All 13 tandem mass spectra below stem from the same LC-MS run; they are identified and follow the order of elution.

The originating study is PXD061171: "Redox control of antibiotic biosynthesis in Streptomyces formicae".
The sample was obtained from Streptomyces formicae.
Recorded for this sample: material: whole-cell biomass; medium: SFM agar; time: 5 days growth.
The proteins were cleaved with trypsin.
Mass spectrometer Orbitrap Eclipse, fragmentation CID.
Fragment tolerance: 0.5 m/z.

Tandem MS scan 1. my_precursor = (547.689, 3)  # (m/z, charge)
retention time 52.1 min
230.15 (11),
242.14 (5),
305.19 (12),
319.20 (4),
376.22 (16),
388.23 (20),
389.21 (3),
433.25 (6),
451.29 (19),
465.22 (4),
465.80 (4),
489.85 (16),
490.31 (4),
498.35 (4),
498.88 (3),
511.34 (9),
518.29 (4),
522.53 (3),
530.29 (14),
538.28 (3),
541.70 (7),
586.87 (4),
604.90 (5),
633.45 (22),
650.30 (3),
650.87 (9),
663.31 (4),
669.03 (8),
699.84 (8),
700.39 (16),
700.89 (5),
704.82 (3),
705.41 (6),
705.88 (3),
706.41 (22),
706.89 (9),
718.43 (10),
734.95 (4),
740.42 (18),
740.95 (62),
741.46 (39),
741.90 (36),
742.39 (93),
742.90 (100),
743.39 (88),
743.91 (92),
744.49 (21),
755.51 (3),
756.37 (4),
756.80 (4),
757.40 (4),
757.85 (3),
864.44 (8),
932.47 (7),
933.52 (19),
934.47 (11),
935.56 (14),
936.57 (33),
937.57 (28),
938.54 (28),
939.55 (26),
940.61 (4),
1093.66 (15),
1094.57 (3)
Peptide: [+304.2071]-AGLK[+304.2071]DPK[+304.2071]
Estimated probability: 90%
Peak identities: 376.22 is b1, 451.29 is y1, 489.85 is b4++, 518.29 is a3, 530.29 is y2-H2O, 604.90 is y5++, 633.45 is y6++, 663.31 is y3, 1093.66 is b5, 1094.57 is b5 M+1

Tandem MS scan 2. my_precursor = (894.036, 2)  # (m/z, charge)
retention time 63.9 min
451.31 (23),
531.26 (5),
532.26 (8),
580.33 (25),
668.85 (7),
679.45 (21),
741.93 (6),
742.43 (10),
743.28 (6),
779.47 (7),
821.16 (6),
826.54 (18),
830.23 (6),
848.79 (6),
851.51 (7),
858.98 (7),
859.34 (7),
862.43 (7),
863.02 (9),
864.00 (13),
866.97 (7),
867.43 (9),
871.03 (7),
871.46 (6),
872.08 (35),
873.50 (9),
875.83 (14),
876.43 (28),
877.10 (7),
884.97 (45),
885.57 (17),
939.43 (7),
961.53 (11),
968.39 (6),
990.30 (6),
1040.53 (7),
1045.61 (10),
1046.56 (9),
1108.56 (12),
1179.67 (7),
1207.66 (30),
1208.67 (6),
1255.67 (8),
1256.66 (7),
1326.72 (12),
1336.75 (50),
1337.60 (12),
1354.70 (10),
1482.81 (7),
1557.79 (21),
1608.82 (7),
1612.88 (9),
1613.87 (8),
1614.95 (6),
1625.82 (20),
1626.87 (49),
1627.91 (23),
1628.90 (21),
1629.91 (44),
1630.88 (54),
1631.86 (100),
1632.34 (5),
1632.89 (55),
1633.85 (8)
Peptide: [+304.2071]-RGTGATLFVEK[+304.2071]
Estimated probability: 99%
Peak identities: 451.31 is y1, 580.33 is y2, 668.85 is b10++, 679.45 is y3, 826.54 is y4, 884.97 is p-H2O++, 939.43 is y5, 961.53 is b7, 1040.53 is y6, 1108.56 is b8, 1179.67 is a9, 1207.66 is b9, 1208.67 is b9 M+1, 1326.72 is y10, 1336.75 is b10, 1337.60 is b10 M+1

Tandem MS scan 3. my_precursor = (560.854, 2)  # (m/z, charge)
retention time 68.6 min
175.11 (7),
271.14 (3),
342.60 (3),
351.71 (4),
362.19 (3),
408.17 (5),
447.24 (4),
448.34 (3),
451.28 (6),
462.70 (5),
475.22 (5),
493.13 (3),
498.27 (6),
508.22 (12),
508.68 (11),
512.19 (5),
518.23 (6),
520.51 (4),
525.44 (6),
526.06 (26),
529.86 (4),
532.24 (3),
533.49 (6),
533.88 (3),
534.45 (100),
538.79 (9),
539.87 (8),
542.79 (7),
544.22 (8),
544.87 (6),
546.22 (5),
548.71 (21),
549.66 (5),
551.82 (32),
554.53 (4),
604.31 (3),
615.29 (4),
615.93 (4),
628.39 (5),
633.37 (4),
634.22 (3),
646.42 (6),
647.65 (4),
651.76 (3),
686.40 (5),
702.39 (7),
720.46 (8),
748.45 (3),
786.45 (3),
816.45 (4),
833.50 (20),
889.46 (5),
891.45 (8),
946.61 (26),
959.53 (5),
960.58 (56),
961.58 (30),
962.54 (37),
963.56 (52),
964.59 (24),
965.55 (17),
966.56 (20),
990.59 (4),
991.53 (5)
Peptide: [+304.2071]-GLGTSLLR
Estimated probability: 90%
Peak identities: 175.11 is y1, 271.14 is y2-NH3, 362.19 is b1, 447.24 is a2, 475.22 is b2, 532.24 is b3, 551.82 is p-H2O++, 615.29 is b4-H2O, 628.39 is y6-H2O, 633.37 is b4, 646.42 is y6, 702.39 is b5-H2O, 720.46 is b5, 833.50 is b6, 946.61 is b7

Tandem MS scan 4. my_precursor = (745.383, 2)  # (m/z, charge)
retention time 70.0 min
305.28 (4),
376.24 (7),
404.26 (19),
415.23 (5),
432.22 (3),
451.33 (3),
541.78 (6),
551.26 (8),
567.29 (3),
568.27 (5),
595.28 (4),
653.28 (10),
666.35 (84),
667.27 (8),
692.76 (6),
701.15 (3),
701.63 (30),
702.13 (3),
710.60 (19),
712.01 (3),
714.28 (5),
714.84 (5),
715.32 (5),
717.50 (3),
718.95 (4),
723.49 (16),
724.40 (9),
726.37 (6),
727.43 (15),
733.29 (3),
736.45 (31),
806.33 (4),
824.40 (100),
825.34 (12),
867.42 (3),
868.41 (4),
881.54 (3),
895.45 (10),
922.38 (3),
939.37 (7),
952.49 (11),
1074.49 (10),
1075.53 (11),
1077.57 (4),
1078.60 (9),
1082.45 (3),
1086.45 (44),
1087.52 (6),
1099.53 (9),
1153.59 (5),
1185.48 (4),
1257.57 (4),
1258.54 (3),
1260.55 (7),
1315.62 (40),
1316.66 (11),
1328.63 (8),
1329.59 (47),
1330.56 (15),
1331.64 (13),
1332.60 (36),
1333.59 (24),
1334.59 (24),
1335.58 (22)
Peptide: [+304.2071]-VFDGTGAFTDR
Estimated probability: 99%
Peak identities: 305.28 is y5++, 376.24 is a1, 404.26 is b1, 551.26 is b2, 666.35 is y6 or b3, 723.49 is b4, 724.40 is b4 M+1, 736.45 is p-H2O++, 824.40 is y8, 825.34 is y8 M+1, 881.54 is b6, 922.38 is y9-NH3, 939.37 is y9, 952.49 is b7, 1086.45 is y10, 1087.52 is y10 M+1, 1099.53 is b8, 1315.62 is b10, 1316.66 is b10 M+1

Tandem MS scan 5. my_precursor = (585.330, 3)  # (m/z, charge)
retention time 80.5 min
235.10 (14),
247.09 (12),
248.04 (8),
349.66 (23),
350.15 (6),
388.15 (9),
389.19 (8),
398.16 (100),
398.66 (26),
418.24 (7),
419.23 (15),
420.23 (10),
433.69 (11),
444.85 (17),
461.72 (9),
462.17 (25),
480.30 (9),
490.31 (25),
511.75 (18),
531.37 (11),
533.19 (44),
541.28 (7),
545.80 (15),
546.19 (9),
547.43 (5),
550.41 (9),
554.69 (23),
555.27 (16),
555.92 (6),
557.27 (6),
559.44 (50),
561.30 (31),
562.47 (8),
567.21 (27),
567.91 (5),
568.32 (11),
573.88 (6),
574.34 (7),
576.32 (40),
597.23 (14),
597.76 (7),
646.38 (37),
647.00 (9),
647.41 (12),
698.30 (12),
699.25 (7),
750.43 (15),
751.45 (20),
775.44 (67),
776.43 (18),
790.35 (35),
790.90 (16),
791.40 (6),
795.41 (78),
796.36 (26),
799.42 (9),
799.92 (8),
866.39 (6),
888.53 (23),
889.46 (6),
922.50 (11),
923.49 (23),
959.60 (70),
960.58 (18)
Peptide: [+304.2071]-LLDELAPHVTADR
Estimated probability: 99%
Peak identities: 349.66 is y6++, 398.16 is y7++, 418.24 is b1, 433.69 is y8++, 462.17 is y4, 480.30 is b6++, 490.31 is y9++, 531.37 is b2, 554.69 is y10++, 561.30 is y5, 562.47 is y5 M+1, 597.23 is b8++, 646.38 is b3, 647.00 is b9++, 698.30 is y6, 775.44 is b4, 776.43 is b4 M+1, 790.35 is b12++, 795.41 is y7, 796.36 is y7 M+1, 866.39 is y8, 888.53 is b5, 889.46 is b5 M+1, 959.60 is b6, 960.58 is b6 M+1

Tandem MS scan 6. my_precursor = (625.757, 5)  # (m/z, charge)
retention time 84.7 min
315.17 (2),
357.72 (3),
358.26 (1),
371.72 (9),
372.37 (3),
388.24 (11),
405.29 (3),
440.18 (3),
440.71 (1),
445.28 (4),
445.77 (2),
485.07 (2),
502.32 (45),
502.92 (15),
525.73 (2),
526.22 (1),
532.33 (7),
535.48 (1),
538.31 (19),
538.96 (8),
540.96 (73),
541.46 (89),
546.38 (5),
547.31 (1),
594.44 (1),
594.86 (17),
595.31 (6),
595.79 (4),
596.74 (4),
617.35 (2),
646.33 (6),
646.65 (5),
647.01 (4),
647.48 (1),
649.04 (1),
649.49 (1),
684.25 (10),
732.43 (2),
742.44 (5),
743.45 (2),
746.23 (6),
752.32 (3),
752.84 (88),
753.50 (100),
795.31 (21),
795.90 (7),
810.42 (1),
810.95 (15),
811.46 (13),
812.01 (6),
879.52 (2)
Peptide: [+304.2071]-VQPIFDALK[+304.2071]PEGDFGSVHAGK[+304.2071]
Estimated probability: 90%
Peak identities: 371.72 is b4++, 502.32 is y12+++, 532.33 is b2, 538.31 is b7++, 594.86 is b8++, 684.25 is y14+++, 742.44 is b4, 743.45 is b4 M+1, 752.84 is y12++, 795.31 is y17+++, 810.95 is b9++

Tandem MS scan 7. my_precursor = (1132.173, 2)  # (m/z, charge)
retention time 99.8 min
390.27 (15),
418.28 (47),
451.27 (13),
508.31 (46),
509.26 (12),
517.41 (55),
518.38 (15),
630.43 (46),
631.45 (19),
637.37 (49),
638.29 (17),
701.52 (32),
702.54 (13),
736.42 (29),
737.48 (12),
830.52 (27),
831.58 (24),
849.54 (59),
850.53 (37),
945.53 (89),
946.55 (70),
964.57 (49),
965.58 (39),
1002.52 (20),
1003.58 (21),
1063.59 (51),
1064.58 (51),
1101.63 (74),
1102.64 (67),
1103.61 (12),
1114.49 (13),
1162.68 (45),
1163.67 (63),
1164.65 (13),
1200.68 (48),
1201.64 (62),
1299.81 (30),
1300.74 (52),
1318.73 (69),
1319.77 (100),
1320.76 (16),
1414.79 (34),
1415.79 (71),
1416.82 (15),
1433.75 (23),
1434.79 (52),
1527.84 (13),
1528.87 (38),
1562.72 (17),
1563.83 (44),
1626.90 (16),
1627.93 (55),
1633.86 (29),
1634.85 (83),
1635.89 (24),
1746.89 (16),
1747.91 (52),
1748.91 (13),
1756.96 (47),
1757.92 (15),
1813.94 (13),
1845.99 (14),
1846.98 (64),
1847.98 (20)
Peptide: [+304.2071]-IVIAEDGVVVDLVEGK[+304.2071]
Estimated probability: 99%
Peak identities: 390.27 is a1, 418.28 is b1, 451.27 is y1, 508.31 is y2, 509.26 is y2 M+1, 517.41 is b2, 518.38 is b2 M+1, 630.43 is b3, 631.45 is b3 M+1, 637.37 is y3, 638.29 is y3 M+1, 701.52 is b4, 702.54 is b4 M+1, 736.42 is y4, 737.48 is y4 M+1, 830.52 is b5, 849.54 is y5, 850.53 is y5 M+1, 945.53 is b6, 964.57 is y6, 965.58 is y6 M+1, 1002.52 is b7, 1063.59 is y7, 1101.63 is b8, 1162.68 is y8, 1200.68 is b9, 1299.81 is b10, 1318.73 is y10, 1414.79 is b11, 1433.75 is y11, 1527.84 is b12, 1562.72 is y12, 1626.90 is b13, 1633.86 is y13, 1746.89 is y14, 1845.99 is y15

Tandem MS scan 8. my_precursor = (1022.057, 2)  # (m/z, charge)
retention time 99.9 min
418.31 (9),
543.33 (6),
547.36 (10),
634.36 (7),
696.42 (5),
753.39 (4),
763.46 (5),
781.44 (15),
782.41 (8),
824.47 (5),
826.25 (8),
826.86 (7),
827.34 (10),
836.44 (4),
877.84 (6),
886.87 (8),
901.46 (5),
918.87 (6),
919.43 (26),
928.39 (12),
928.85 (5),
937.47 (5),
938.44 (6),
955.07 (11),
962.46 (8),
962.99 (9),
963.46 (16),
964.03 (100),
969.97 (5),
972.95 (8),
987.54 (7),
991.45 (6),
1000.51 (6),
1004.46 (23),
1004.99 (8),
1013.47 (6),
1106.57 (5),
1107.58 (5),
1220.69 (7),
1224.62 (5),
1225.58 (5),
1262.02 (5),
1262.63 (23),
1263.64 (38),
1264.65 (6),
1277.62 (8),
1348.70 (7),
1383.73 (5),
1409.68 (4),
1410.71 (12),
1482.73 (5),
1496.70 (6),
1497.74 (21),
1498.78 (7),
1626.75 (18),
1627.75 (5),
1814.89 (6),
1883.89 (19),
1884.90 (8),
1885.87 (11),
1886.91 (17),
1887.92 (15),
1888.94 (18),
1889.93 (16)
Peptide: [+304.2071]-LESFPEVLYVATGGTR
Estimated probability: 90%
Peak identities: 418.31 is b1, 547.36 is b2, 634.36 is b3, 753.39 is a4, 763.46 is b4-H2O, 781.44 is b4, 782.41 is b4 M+1, 824.47 is y8, 919.43 is y9-H2O, 937.47 is y9, 1106.57 is b7, 1262.63 is y12, 1409.68 is y13, 1496.70 is y14

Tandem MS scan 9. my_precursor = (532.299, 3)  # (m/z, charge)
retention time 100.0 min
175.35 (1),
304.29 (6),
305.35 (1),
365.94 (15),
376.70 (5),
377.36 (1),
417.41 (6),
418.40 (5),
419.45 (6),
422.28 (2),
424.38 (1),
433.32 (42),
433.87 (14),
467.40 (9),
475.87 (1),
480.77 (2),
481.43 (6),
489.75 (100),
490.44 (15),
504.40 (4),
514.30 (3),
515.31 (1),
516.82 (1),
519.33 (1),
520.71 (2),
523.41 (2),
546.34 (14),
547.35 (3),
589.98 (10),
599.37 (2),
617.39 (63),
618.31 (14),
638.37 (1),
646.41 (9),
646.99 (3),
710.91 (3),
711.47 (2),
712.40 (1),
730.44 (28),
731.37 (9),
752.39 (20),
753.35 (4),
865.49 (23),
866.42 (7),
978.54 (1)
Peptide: [+304.2071]-AFDNLIAELER
Estimated probability: 99%
Peak identities: 304.29 is y2, 365.94 is y6++, 376.70 is b4++, 417.41 is y3, 433.32 is b5++, 489.75 is b6++, 523.41 is b2, 546.34 is y4, 547.35 is y4 M+1, 589.98 is b8++, 617.39 is y5, 618.31 is y5 M+1, 638.37 is b3, 646.41 is b9++, 710.91 is b10++, 730.44 is y6, 731.37 is y6 M+1, 752.39 is b4, 753.35 is b4 M+1, 865.49 is b5, 866.42 is b5 M+1

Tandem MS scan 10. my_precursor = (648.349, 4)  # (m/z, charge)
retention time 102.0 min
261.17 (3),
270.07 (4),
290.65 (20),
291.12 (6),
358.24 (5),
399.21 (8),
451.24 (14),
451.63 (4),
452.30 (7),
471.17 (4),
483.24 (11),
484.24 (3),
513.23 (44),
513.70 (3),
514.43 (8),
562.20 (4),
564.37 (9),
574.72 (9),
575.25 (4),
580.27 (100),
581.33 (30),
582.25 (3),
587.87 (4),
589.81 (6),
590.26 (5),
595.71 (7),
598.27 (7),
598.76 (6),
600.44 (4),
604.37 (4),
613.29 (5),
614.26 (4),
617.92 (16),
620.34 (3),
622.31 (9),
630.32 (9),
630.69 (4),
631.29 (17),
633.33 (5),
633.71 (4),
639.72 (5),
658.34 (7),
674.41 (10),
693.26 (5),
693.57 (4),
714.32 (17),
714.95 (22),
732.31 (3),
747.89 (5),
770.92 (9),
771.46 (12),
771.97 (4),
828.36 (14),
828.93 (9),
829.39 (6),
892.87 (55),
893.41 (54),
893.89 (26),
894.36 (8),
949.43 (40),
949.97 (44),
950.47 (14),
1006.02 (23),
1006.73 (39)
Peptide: [+304.2071]-ASAEMAAHGLALLDELLPGGGHR
Estimated probability: 90%
Peak identities: 290.65 is y6++, 483.24 is y5, 484.24 is y5 M+1, 580.27 is y6, 581.33 is y6 M+1, 622.31 is b10++, 630.32 is y12-NH3++ or y12-H2O++, 674.41 is y13++, 693.26 is y7, 714.32 is b12++, 770.92 is b13++, 828.93 is b14++, 892.87 is b15++, 949.97 is b16++, 1006.02 is b17++

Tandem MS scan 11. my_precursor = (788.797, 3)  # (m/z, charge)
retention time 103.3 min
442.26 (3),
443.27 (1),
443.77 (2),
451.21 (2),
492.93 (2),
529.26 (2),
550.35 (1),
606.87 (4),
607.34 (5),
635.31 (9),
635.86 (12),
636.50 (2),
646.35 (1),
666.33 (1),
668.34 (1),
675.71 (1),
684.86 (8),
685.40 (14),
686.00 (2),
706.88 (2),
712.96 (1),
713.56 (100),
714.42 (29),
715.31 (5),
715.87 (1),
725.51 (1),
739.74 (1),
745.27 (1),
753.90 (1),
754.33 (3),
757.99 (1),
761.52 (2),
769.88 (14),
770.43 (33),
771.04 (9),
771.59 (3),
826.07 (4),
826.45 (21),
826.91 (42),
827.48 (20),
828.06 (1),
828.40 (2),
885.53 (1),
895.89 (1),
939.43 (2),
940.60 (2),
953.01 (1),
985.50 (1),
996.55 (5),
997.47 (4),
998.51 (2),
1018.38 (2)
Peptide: [+304.2071]-EVLPAAVDLGVGLLPSSPLGR
Estimated probability: 90%
Peak identities: 442.26 is y4, 443.27 is y4 M+1, 635.86 is b10++, 685.40 is b11++, 713.56 is b12++ or y7, 770.43 is b13++, 826.45 is y8, 826.91 is b14++, 996.55 is y10

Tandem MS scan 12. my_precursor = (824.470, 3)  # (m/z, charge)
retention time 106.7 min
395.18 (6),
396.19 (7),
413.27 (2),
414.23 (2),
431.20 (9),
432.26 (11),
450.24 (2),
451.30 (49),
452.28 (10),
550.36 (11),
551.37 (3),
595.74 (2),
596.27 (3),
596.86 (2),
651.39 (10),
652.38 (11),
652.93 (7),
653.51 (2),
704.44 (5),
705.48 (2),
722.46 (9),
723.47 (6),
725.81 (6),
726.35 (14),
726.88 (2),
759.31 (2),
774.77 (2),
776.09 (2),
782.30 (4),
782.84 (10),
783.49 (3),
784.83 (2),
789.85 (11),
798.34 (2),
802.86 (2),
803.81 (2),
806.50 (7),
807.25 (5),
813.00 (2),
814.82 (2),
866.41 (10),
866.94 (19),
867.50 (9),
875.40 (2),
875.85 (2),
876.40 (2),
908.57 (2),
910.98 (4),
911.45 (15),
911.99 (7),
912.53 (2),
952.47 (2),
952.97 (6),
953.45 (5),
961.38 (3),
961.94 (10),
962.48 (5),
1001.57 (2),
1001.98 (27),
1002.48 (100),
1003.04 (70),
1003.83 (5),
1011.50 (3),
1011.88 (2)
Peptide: [+304.2071]-GGSNADIAAELFLSVATVK[+304.2071]
Estimated probability: 90%
Peak identities: 451.30 is y1, 452.28 is y1 M+1, 550.36 is y2, 551.37 is y2 M+1, 651.39 is y3, 652.38 is b11++, 704.44 is y4-H2O, 722.46 is y4, 723.47 is y4 M+1, 726.35 is b12++, 782.84 is b13++, 806.50 is b6, 866.41 is b15-H2O++, 911.45 is b16++, 952.47 is b17-H2O++, 961.94 is b17++, 962.48 is a8, 1002.48 is b18-H2O++

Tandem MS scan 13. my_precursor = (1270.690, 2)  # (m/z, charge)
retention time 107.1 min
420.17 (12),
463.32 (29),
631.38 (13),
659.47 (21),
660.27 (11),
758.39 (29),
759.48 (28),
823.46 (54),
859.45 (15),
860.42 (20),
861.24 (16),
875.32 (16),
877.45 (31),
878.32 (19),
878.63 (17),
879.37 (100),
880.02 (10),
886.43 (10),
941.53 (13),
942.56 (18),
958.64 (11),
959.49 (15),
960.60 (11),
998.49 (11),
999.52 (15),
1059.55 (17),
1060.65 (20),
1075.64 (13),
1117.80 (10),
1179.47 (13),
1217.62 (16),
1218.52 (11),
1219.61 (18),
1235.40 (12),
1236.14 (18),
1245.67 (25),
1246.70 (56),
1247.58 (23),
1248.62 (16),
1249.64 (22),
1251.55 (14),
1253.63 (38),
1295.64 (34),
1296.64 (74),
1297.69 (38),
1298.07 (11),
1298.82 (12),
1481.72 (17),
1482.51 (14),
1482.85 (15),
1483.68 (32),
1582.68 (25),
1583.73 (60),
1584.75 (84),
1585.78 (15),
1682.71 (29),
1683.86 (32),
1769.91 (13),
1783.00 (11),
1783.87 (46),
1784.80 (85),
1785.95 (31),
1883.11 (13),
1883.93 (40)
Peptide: [+304.2071]-GTPVVTVTGEPAELLMFVYGR
Estimated probability: 90%
Peak identities: 463.32 is b2, 631.38 is a4, 659.47 is b4, 660.27 is b4 M+1, 758.39 is b5, 859.45 is b6, 941.53 is y17++ or b7-NH3, 958.64 is b7, 998.49 is y8, 1059.55 is b8, 1245.67 is b10, 1295.64 is y11, 1481.72 is y13, 1582.68 is y14, 1783.00 is y16